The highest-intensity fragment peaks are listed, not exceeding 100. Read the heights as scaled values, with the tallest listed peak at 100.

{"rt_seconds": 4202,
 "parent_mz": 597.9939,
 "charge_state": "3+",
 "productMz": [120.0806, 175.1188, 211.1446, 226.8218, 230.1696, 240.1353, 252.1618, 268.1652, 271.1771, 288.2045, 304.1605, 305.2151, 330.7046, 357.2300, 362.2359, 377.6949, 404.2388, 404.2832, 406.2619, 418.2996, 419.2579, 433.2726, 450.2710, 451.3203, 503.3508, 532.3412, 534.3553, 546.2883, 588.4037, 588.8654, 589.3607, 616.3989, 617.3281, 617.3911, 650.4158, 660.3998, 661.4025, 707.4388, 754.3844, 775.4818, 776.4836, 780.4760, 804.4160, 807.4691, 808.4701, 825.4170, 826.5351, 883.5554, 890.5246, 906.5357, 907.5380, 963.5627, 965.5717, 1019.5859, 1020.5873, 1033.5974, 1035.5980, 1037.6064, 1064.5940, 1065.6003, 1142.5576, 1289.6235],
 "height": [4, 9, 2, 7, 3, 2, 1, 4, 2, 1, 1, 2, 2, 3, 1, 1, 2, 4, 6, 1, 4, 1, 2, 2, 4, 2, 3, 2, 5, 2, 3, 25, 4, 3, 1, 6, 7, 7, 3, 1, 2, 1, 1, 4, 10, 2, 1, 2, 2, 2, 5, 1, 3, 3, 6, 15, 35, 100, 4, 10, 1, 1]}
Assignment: (+304.21)-VVFGPYAHALEER - strong
Calculated monoisotopic mass: 1790.9640 Da
Precursor error: -2.3 ppm
Neutral mass: 1790.960 Da
Peaks accounted for: 175.1188 [y(1)] | 707.4388 [b(4)] | 1020.5873 [b(7)-H2O] | 503.3508 [b(2)] | 617.3281 [y(5)] | 120.0806 [immonium F] | 404.2832 [b(1)] | 754.3844 [y(6)] | 825.4170 [y(7)] | 305.2151 [cleaved tag] | 546.2883 [y(4)] | 1142.5576 [y(10)] | 650.4158 [b(3)] | 377.6949 [y(6)++] | 304.1605 [y(2)] | 1289.6235 [y(11)]
Likely interfering peptide: (+304.21)-NIQFVLR (2+), giving 288.2045 [y(2)] | 532.3412 [b(2)] | 660.3998 [b(3)] | 775.4818 [y(6)] | 807.4691 [b(4)] | 906.5357 [b(5)]

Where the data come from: The sample was taken from Bdellovibrio bacteriovorus HD100. Conditions of this sample: strain: HD100 and K-12 MG1655; material: cell pellet; genotype: wild type; medium: Ca/HEPES buffer. Protease used: trypsin. The spectra were recorded on Orbitrap Fusion Lumos.